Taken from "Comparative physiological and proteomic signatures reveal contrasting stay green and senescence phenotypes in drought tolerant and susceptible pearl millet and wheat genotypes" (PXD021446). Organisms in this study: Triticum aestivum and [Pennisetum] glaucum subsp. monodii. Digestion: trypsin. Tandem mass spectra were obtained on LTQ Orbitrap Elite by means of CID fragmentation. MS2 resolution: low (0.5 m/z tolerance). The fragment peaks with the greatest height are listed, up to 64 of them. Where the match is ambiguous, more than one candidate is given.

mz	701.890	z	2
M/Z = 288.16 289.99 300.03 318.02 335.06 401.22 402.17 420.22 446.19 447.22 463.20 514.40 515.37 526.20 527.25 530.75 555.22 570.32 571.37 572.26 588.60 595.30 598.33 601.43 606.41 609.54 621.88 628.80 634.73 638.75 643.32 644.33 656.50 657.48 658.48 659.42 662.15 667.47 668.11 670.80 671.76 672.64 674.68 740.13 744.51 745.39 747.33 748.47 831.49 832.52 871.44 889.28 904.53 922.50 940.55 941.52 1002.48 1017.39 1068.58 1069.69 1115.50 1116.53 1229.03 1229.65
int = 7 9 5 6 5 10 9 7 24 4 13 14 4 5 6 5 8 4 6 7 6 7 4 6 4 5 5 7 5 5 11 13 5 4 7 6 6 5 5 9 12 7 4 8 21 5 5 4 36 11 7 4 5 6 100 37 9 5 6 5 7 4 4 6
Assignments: none
ID: none found
Neutral mass: 1401.765 Da